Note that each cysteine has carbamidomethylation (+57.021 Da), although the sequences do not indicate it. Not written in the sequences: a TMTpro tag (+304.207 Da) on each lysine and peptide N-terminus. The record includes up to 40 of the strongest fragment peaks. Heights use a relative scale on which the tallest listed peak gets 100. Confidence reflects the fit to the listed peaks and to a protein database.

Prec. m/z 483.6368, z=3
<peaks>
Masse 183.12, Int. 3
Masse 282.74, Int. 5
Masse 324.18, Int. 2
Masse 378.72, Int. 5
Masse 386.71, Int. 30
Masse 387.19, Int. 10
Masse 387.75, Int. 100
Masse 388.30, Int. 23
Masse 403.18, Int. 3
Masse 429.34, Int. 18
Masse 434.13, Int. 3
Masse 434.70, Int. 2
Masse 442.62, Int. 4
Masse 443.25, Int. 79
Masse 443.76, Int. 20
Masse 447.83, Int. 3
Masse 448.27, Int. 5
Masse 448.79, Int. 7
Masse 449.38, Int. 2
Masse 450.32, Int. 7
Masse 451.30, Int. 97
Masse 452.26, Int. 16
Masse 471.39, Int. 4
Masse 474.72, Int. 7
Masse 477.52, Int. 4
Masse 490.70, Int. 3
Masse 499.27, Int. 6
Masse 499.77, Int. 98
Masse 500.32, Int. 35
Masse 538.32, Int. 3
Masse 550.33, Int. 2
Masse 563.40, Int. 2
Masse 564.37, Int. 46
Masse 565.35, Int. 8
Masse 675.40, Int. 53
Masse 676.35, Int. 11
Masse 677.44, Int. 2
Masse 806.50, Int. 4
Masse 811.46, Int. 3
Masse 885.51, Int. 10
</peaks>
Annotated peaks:
451.30	y_1
564.37	y_2
282.74	y_2^2
387.75	y_4^2
675.40	b_4
386.71	b_5^2
885.51	b_6
443.25	b_6^2
499.77	b_7^2
565.35	y_2 iso1
676.35	b_4 iso1
Possible peptides:
1) GSPEPLLK - confident
Monoisotopic mass: 1447.8896 Da | Share of listed intensity explained: 72% | Cleavages seen: 4 of 7 | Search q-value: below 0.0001 | From protein: Oligopeptide transport ATP-binding protein OppF (KY5_5633, A0A291QG36) | Residues: 18-25 | Neutral mass: 1447.889 Da | Order not shown by the fragments: G1-E4

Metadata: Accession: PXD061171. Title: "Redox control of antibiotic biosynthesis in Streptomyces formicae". Sample species: Streptomyces formicae. The sample: material: whole-cell biomass; medium: SFM agar; time: 5 days growth. Proteolysis: trypsin. Precursors were fragmented using CID; instrument: Orbitrap Eclipse. Low-resolution MS/MS; allow 0.5 m/z on fragment masses.